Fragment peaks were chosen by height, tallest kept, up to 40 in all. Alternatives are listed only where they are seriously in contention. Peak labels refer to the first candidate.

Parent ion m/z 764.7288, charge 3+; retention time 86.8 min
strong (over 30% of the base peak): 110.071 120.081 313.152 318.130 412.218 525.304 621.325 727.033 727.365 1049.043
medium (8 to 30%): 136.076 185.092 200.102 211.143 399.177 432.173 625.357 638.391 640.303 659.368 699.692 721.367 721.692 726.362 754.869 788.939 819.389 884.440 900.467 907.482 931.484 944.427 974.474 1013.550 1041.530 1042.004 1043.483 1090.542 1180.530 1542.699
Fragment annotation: 318.130 = y3; 432.173 = y4; 944.427 = y8; 1043.483 = y9; 1180.530 = y10; 640.303 = y11++; 884.440 = y15++; 1041.530 = y19++; 727.033 = y20+++; 211.143 = b2; 525.304 = b6; 638.391 = b7; 1013.550 = b10; 625.357 = b12++; 788.939 = b15++; 819.389 = y14-NH3++; 185.092 = internal-PS; 313.152 = internal-PGSA; 399.177 = internal-FHN; 412.218 = internal-PGSAV; 110.071 = imm(H); 120.081 = imm(F); 727.365 = y20+++ 13C
Proposed peptide: IPGSAVLIFDVHVIDFHNPSD [0.99]
Mods: none | Elemental formula: C106H158N26O31 | Precursor error: +2.6 ppm | Backbone bonds with an ion: 11 of 20 | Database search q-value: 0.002 | Source protein: Peptidyl-prolyl cis-trans isomerase FKBP10 (Fkbp10, Q61576) | Protein positions: 357-377 | Taxon: Mus musculus | Precursor neutral mass: 2291.165 Da | Cleavage: one end was not made by the enzyme | Residues the ladder does not order: G3-V6, I8-D10, I14-D15, F16-H17, P19-D21

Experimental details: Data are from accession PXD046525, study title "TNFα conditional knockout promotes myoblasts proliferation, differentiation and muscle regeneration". The sample is from Mus musculus. Sample details: material: primary myoblasts; genotype: floxed control (Tnf flox); time: 2 days differentiation; extract: nuclear protein fraction. Peptides were produced with trypsin as the protease. Fragment spectra were generated by HCD and measured on Orbitrap Exploris 480.